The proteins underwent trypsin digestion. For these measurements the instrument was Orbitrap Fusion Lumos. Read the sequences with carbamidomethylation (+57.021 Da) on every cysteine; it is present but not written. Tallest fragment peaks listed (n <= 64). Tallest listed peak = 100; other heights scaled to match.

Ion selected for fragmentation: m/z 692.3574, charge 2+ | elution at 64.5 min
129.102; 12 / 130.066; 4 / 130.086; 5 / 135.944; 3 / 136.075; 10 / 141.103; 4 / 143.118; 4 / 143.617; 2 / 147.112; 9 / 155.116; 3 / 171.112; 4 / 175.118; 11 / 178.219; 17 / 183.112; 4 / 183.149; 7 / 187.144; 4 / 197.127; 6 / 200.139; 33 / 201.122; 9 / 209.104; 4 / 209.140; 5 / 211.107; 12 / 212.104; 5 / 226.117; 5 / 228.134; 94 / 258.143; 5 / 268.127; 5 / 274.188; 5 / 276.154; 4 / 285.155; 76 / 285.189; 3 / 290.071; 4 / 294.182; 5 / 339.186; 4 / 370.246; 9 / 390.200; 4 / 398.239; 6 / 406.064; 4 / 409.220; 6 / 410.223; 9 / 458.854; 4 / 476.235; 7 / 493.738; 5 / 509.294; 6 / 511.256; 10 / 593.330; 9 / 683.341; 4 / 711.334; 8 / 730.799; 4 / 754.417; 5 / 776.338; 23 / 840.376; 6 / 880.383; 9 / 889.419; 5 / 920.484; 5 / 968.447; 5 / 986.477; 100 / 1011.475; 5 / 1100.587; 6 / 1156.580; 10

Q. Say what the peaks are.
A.
| m/z | ion |
|---|---|
| 147.112 | y1 |
| 276.154 | y2 |
| 476.235 | y4 |
| 776.338 | y7 |
| 889.419 | y8 |
| 986.477 | y9 |
| 493.738 | y9(2+) |
| 1156.580 | y11 |
| 228.134 | b2 |
| 285.155 | b3 |
| 398.239 | b4 |
| 129.102 | y1-18 |
| 130.086 | y1-17 |
| 258.143 | y2-18 |
| 211.107 | b2-17 |
| 268.127 | b3-17 |
| 200.139 | a2 |
| 370.246 | a4 |
| 143.118 | int. LG-28 |
| 171.112 | int. LG |

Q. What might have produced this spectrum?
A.
- NLGIPLGQDAEEK - 99%

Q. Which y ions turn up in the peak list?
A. y1, y2, y4, y7, y8, y9 and y11.